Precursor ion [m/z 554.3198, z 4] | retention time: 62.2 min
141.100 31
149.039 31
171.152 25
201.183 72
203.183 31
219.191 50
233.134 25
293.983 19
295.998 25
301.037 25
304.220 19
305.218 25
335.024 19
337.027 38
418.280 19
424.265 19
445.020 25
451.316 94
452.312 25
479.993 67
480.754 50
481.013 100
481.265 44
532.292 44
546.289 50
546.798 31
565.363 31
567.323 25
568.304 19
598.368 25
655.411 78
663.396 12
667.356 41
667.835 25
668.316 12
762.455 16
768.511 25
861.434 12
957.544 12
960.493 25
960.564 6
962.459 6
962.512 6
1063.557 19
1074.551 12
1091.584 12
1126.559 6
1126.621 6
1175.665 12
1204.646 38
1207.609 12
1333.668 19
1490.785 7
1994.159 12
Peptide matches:
  [iTRAQ8plex]-RNAAENMLEILGFK[iTRAQ8plex], probability 90%
Mods: an iTRAQ 8-plex tag on the N-terminus and an iTRAQ 8-plex tag on K14; Molecular formula: C84[13C]14H164N26[15N]2O27S; Calculated mass: 2213.2452 Da; Intensity explained: 25%; Bond coverage: 6 of 13; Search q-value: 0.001; Protein match: Double-stranded RNA-binding protein Staufen homolog 1 (STAU1, O95793); Protein positions: 342-355; Neutral mass: 2213.250 Da; Residues the ladder does not order: R1-N6, G12-F13
Fragment assignments: {"y1": 451.316, "y3": 655.411, "b6++": 480.754, "b7++": 546.289, "b8": 1204.646, "b9": 1333.668, "b9++": 667.356, "b7-NH3": 1074.551}

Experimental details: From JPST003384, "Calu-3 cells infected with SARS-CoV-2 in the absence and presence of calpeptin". The analysed material came from Homo sapiens. Peptides were generated by digestion with trypsin. The data come from TripleTOF 5600.